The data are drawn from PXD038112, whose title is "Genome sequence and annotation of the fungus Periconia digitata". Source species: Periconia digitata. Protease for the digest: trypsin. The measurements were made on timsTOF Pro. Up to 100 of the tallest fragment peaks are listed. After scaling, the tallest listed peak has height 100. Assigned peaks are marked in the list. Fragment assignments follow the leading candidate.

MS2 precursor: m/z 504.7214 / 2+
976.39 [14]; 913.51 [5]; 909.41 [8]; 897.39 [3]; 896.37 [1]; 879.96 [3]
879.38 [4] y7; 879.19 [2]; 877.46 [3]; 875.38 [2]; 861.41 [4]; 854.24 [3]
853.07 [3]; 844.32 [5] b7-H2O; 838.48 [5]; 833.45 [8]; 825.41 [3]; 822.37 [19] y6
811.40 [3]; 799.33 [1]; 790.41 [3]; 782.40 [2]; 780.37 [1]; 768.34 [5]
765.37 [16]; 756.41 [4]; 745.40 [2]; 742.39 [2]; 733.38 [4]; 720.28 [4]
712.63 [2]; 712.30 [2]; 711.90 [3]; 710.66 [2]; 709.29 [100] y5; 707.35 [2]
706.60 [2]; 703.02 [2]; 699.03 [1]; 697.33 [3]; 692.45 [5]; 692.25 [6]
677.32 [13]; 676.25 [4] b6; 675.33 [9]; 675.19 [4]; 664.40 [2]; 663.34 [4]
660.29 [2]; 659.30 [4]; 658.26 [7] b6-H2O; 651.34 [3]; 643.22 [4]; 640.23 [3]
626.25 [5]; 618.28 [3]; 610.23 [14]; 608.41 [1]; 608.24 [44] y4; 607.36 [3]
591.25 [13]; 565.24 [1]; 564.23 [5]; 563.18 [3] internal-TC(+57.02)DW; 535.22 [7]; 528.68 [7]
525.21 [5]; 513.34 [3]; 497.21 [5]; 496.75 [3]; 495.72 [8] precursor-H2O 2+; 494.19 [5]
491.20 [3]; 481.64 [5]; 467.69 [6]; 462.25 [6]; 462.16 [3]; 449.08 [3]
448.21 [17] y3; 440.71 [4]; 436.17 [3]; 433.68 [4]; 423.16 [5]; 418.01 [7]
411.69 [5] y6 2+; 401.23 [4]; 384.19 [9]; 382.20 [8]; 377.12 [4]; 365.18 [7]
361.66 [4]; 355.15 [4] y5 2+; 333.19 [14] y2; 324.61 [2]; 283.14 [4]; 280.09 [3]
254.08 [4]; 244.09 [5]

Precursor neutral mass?
Evaluating 2 × (m/z − 1.00728) gives 1007.428 Da.

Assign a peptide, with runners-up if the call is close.
1) EGITC(+57.02)DWK - high

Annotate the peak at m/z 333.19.
The peak at m/z 333.19 is assigned to y2, which represents the last 2 residues (WK), charge 1+.

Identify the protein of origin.
Homoserine kinase (PDIGIT_LOCUS7886, A0A9W4UHJ0), residues 330 to 337.